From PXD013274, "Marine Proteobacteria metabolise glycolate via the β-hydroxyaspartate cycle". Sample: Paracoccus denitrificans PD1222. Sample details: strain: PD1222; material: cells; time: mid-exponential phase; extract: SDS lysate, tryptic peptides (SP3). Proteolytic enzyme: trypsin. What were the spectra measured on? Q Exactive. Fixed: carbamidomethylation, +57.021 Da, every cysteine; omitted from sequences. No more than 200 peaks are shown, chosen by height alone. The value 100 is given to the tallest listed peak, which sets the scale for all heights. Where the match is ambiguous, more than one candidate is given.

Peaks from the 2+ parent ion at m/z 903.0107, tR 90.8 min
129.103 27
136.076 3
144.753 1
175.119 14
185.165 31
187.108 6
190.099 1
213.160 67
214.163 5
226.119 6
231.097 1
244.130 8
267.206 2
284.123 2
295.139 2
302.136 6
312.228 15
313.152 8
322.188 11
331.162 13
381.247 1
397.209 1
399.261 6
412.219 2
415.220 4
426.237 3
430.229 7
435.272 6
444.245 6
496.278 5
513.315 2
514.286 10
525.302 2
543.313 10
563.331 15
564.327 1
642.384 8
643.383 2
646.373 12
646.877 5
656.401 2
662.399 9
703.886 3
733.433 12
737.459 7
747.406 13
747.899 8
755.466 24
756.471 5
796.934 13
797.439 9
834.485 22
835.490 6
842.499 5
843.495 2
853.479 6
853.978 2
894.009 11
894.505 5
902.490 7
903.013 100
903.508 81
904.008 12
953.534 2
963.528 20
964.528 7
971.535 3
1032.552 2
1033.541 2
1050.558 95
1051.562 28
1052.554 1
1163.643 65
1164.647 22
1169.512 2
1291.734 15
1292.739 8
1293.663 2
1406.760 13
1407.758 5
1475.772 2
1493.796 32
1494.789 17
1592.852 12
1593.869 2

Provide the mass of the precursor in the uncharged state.
Take the m/z, subtract 1.00728, multiply what remains by 2, and you get 1804.007 Da.

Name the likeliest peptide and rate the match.
VLVSDKLSETAVQIFR
Posterior probability: 99%

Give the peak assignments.
175.119 -> y1, 185.165 -> a2, 187.108 -> int. VS, 213.160 -> b2, 214.163 -> b2 isotope, 231.097 -> int. ET, 244.130 -> int. DK, 284.123 -> int. VSD-H2O, 302.136 -> int. VSD, 312.228 -> b3, 313.152 -> int. SDK-H2O, 322.188 -> y2, 331.162 -> int. SDK, 381.247 -> b4-H2O, 399.261 -> b4, 415.220 -> int. LVSD, 430.229 -> int. VSDK, 435.272 -> y3, 444.245 -> int. SDKL, 496.278 -> b5-H2O, 514.286 -> b5, 563.331 -> y4, 642.384 -> b6, 643.383 -> b6 isotope, 646.373 -> y11 2+, 646.877 -> y11 2+ isotope, 662.399 -> y5, 703.886 -> y12 2+, 733.433 -> y6, 737.459 -> b7-H2O, 747.406 -> y13 2+, 755.466 -> b7, 756.471 -> b7 isotope, 796.934 -> y14 2+, 797.439 -> y14 2+ isotope, 834.485 -> y7, 835.490 -> y7 isotope, 842.499 -> b8, 843.495 -> b8 isotope, 853.479 -> y15 2+, 853.978 -> y15 2+ isotope, 894.009 -> precursor-H2O 2+, 894.505 -> precursor-H2O 2+ isotope, 903.013 -> precursor 2+, 903.508 -> precursor 2+ isotope, 904.008 -> precursor 2+ 2nd isotope, 953.534 -> b9-H2O, 963.528 -> y8, 964.528 -> y8 isotope, 971.535 -> b9, 1032.552 -> y9-H2O, 1033.541 -> y9-NH3, 1050.558 -> y9, 1051.562 -> y9 isotope, 1163.643 -> y10, 1164.647 -> y10 isotope, 1291.734 -> y11, 1292.739 -> y11 isotope, 1406.760 -> y12, 1407.758 -> y12 isotope, 1493.796 -> y13, 1494.789 -> y13 isotope, 1592.852 -> y14, 1593.869 -> y14 isotope